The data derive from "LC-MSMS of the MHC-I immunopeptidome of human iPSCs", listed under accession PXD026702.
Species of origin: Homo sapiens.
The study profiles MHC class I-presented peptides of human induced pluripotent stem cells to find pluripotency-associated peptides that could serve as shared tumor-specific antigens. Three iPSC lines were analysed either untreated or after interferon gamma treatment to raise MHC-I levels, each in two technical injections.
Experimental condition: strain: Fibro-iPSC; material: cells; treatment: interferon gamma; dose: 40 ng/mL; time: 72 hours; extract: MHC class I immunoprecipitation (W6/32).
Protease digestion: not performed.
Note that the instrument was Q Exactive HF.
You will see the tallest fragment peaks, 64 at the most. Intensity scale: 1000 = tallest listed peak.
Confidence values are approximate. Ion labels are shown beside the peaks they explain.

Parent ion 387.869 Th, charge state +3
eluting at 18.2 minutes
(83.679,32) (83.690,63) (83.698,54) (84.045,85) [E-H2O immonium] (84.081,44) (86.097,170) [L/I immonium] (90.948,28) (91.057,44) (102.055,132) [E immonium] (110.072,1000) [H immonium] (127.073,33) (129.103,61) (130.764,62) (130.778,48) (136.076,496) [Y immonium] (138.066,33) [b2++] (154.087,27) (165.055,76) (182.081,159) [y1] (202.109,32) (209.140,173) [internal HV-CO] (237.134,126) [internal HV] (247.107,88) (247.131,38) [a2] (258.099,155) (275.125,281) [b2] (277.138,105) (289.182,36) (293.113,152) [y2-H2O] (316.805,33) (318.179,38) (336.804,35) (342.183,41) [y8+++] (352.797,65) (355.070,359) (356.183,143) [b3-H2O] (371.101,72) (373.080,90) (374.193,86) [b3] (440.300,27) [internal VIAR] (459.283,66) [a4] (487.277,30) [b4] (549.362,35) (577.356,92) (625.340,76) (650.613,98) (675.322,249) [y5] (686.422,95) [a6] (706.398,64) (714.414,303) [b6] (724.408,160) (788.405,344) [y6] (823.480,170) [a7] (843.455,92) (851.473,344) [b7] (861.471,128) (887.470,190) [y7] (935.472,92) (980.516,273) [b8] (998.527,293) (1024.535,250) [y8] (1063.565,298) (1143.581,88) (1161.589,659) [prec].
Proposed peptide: HHVIARHEY
How sure: 0.99
Formula: C52H76N18O13
Explained intensity: 66%
Cleavages seen: 7 of 8
Protein: Protein Churchill (CHURC1, Q8WUH1)
Location: 65-73
Observed mass: 1160.585 Da